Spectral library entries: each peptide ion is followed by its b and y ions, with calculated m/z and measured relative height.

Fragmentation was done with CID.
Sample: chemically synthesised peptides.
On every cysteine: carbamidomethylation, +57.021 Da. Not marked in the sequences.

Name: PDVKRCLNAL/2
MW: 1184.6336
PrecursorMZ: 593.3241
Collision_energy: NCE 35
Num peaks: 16
213.087 7 b2
312.155 3 b3
430.266 2 y4
435.237 6 b7^2
437.750 2 y7^2
440.250 5 b4
487.284 100 y8^2
492.258 17 b8^2
527.777 64 b9^2
544.798 9 y9^2
746.398 12 y6
756.382 1 b6
869.466 6 b7
874.493 6 y7
973.561 4 y8
983.509 1 b8

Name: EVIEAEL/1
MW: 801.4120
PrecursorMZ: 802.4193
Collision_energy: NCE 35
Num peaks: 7
261.145 2 y2
342.202 3 b3
461.224 9 y4
471.245 12 b4
542.282 33 b5
574.308 12 y5
671.325 100 b6

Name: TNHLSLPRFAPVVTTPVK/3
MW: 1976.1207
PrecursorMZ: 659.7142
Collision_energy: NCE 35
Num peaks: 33
216.098 1 b2
246.181 1 y2
343.234 10 y3
353.157 14 b3
420.763 6 y8^2
444.282 3 y4
456.282 1 y9^2
460.259 3 b8^2
466.241 11 b4
529.816 3 y10^2
533.793 5 b9^2
545.329 6 y5
553.273 3 b5
569.312 24 b10^2
607.866 1 y11^2
617.838 4 b11^2
644.398 4 y6
666.357 2 b6
667.372 4 b12^2
712.935 12 y13^2
716.907 5 b13^2
743.466 2 y7
756.451 100 y14^2
763.410 1 b7
767.430 2 b14^2
812.993 77 y15^2
817.954 5 b15^2
840.519 13 y8
866.481 2 b16^2
881.522 49 y16^2
916.015 4 b17^2
1058.625 2 y10
1137.616 2 b10